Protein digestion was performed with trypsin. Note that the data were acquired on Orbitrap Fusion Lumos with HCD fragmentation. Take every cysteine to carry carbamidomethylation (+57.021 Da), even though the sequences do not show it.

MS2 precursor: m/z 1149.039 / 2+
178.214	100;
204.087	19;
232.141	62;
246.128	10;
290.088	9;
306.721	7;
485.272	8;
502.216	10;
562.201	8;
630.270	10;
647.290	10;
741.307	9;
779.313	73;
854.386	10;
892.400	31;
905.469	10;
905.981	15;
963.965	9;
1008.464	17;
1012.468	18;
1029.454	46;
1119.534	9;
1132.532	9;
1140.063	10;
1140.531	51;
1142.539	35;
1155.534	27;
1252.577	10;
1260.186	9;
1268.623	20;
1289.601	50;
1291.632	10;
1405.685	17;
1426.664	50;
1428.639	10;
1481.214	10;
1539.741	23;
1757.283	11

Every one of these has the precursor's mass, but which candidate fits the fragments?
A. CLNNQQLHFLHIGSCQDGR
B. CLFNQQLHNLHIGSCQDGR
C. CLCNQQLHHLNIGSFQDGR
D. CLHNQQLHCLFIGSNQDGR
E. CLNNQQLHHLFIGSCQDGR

The answer is A, CLNNQQLHFLHIGSCQDGR. Compare the matched b and y ions: 15 for A, 9 for B, 2 for C, 2 for D and 11 for E.

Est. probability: 99%
What each peak is: 779.313 y7, 232.141 y2, 1140.531 prec-NH3(2+), 1289.601 y11, 1426.664 y12, 1029.454 y9, 1142.539 y10, 892.400 y8, 1155.534 b9, 1539.741 y13, 1268.623 b10, 1012.468 y17(2+), 1008.464 b8, 1405.685 b11, 630.270 b5, 854.386 b7-NH3, 246.128 a2, 502.216 b4, 741.307 b6-NH3